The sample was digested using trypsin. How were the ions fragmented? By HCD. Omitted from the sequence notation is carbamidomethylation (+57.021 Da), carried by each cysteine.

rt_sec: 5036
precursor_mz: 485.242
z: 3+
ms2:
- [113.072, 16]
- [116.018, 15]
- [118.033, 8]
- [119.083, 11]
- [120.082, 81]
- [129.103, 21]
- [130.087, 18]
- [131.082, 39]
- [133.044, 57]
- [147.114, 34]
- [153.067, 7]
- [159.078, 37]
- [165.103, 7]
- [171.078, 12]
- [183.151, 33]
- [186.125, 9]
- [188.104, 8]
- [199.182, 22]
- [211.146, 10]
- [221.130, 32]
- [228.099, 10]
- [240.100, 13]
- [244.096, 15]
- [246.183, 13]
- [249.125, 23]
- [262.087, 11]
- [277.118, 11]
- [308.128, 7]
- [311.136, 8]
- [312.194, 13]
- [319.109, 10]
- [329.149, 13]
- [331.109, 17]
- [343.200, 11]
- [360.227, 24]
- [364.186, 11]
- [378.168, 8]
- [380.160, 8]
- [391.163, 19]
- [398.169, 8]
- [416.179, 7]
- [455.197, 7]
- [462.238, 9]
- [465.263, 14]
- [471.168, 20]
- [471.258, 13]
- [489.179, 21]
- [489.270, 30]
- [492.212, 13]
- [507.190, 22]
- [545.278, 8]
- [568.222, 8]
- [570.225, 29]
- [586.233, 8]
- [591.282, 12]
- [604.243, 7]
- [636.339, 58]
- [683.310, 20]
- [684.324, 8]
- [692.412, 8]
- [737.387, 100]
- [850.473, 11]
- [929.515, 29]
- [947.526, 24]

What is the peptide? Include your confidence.
ASSTCPLTFENVK [almost certain, 99%]

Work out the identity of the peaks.
F immonium 120.082
y1-H2O 129.103
y1-NH3 130.087
a2 131.082
C(cam) immonium 133.044
y1 147.114
b2 159.078
internal PL-CO 183.151
internal PL 211.146
internal TF-CO 221.130
b3-H2O 228.099
internal EN 244.096
y2 246.183
internal TF 249.125
internal TC 262.087
internal FE 277.118
internal PLT 312.194
b4-H2O 329.149
y3-NH3 343.200
y3 360.227
internal TFE 378.168
internal FEN 391.163
y8-H2O++ 465.263
y4-H2O 471.258
b5-H2O 489.179
y4 489.270
internal TFEN 492.212
b5 507.190
y9-H2O++ 545.278
b6-H2O 586.233
b6 604.243
y5 636.339
y6 737.387
y7 850.473
y8-H2O 929.515
y8 947.526